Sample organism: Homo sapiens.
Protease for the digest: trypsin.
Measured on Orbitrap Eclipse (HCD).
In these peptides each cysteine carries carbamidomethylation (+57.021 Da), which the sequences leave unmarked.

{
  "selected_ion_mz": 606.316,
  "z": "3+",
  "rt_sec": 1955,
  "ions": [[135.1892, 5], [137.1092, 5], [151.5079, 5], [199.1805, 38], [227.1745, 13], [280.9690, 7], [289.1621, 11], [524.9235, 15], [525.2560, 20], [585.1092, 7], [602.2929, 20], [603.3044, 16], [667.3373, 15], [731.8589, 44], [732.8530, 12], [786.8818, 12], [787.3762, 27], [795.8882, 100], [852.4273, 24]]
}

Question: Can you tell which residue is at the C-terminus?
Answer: Arginine (R)

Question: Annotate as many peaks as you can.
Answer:
mz,ion
199.18,a2
227.17,b2
289.16,y2
602.29,y5
603.30,y10(2+)
667.34,y11(2+)
731.86,y12(2+)
786.88,y13-H2O(2+)
787.38,y13-NH3(2+)
795.89,y13(2+)
852.43,y14(2+)

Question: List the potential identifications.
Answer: LLQEQLRYGNPSENR
Confidence: firm, 99%